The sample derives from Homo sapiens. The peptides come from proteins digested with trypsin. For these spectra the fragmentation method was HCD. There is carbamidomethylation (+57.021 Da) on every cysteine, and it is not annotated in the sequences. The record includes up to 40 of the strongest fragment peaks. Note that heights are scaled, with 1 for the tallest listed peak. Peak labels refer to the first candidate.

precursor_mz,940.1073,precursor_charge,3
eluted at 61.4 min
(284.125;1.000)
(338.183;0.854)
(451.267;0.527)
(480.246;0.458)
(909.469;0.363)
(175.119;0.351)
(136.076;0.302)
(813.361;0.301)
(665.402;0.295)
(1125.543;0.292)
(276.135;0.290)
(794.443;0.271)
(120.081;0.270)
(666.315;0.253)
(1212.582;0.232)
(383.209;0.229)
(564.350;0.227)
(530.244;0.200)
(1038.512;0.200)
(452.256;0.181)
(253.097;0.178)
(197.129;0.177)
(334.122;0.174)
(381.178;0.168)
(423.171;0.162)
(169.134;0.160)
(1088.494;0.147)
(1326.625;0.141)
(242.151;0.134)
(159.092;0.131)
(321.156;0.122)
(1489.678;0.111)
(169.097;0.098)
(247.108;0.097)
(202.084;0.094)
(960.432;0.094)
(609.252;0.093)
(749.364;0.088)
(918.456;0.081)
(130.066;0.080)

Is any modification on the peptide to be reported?
Yes, record oxidation on M7.

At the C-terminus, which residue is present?
That is arginine (R).

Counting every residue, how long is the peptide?
Number of residues: 23.

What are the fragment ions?
175.119 = y1 +R, 338.183 = y2 +Y, 451.267 = y3 +I, 564.350 = y4 +L, 665.402 = y5 +T, 794.443 = y6 +E, 909.469 = y7 +D, 1038.512 = y8 +E, 1125.543 = y9 +S, 1212.582 = y10 +S, 1326.625 = y11 +N, 1489.678 = y12 +Y, 169.097 = b2 +PA, 284.125 = b3 +D, 381.178 = b4 +P, 480.246 = b5 +V, 813.361 = b7 +WM(+15.99), 960.432 = b8 +F, 1088.494 = b9 +Q, 321.156 = y2-NH3, 749.364 = b7-CH4SO, 169.134 = internal-PV-CO, 197.129 = internal-PV, 202.084 = internal-NS, 242.151 = internal-QI, 276.135 = internal-FQ, 334.122 = internal-WM(+15.99), 383.209 = internal-PVW, 423.171 = internal-M(+15.99)FQ, 530.244 = internal-PVWM(+15.99), 609.252 = internal-WM(+15.99)FQ, 120.081 = F immonium, 136.076 = Y immonium, 159.092 = W immonium

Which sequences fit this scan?
PADPVWM(+15.99)FQIQYNSSEDETLIYR [99%]

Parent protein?
Leucine-rich repeat and fibronectin type-III domain-containing protein 4 (LRFN4, Q6PJG9), residues 428 to 450.

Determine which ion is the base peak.
The peak at m/z 284.125 is the ion b3, which here means the first 3 residues (PAD), charge 1+.